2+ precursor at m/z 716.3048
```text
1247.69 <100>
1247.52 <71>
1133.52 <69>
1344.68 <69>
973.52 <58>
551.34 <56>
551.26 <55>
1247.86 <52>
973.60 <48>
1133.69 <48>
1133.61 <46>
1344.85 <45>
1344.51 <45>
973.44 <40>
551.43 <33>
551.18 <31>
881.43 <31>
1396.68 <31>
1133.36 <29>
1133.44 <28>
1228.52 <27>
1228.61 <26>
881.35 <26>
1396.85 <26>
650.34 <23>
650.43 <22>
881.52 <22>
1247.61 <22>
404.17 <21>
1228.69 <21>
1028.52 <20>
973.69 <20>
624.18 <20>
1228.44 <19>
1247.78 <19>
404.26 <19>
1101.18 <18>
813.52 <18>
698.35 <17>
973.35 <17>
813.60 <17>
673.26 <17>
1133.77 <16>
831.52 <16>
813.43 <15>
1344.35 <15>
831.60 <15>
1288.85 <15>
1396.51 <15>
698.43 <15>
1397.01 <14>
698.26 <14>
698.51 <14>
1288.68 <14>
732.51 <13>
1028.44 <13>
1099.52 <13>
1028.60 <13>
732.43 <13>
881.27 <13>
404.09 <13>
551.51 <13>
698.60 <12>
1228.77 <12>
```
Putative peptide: SPNC(+57.02)C(+57.02)YVFAEGK
Posterior probability: 99%
Alternative assignments: -
PTMs: carbamidomethylation on C4 and carbamidomethylation on C5 | Molecular formula: C61H90N16O20S2 | Calculated mass: 1430.5959 Da | Precursor error: -0.6 ppm | Intensity explained: 29% | From protein: HAD hydrolase, IIB family protein (TS59_0073, A0AAE2JT41) | Observed mass: 1430.595 Da | Cleavage: one end was not made by the enzyme | Order taken from the database: G11-K12
Annotation:
404.17 y(4)+
551.34 y(5)+
650.34 y(6)+
813.52 y(7)+
973.52 y(8)+
1133.52 y(9)+
1247.69 y(10)+
1344.68 y(11)+
881.43 b(7)+
1028.52 b(8)+
1099.52 b(9)+
1228.52 b(10)+

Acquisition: The study's record names Mycoplasmoides genitalium G37 and Mycoplasma mycoides subsp. capri str. GM12. Experimental condition: strain: JCVI-Syn3A; material: membrane-enriched cell fraction; genotype: synthetic minimal genome; medium: SP4 medium with 3 mg/mL maltose; time: stationary phase; extract: trypsin/Lys-C digest, C18 cleanup. Proteins were subjected to digestion with trypsin. Which instrument? LTQ Orbitrap Velos Pro. MS2 resolution: low (0.5 m/z tolerance).